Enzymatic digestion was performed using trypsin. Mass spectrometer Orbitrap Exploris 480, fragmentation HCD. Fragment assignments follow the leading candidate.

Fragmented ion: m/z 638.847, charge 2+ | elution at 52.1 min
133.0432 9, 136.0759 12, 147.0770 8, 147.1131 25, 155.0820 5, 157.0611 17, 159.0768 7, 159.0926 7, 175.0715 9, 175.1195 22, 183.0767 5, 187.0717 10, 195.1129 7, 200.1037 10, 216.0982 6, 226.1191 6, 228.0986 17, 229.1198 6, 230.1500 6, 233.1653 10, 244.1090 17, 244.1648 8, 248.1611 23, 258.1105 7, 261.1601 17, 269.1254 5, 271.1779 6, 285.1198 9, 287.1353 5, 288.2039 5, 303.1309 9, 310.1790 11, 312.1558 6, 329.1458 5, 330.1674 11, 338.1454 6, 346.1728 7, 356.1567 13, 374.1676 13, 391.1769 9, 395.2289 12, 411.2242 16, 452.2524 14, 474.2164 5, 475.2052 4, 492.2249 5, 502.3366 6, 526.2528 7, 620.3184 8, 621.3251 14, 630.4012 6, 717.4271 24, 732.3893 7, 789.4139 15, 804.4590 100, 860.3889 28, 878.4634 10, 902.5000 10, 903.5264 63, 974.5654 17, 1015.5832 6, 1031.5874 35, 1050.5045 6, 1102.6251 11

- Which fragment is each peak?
  175.1195 is y_1 +R, 288.2039 is y_2 +L, 502.3366 is y_4 +TI, 630.4012 is y_5 +Q, 717.4271 is y_6 +S, 804.4590 is y_7 +S, 903.5264 is y_8 +V, 974.5654 is y_9 +A, 1031.5874 is y_10 +G, 1102.6251 is y_11 +A, 175.0715 is b_2 +SS, 303.1309 is b_4 +AG, 374.1676 is b_5 +A, 271.1779 is y_2-NH3, 157.0611 is b_2-H2O, 228.0986 is b_3-H2O, 285.1198 is b_4-H2O, 356.1567 is b_5-H2O, 147.0770 is a_2, 346.1728 is a_5, 159.0768 is SA internal, 200.1037 is AGA internal, 216.0982 is SQ internal, 287.1353 is SAGA internal

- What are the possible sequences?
  SSAGAVSSQTILR [99%]

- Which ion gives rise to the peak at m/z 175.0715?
  For m/z 175.0715, the assignment is b_2: the first 2 residues (SS), charge 1+.

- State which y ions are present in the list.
  y1, y2, y4, y5, y6, y7, y8, y9, y10 and y11.

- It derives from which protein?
  Putative cuticle protein (BmorCPR105, C0H6U7), residues 79 to 91 (not unique: other genes encoding it, 6).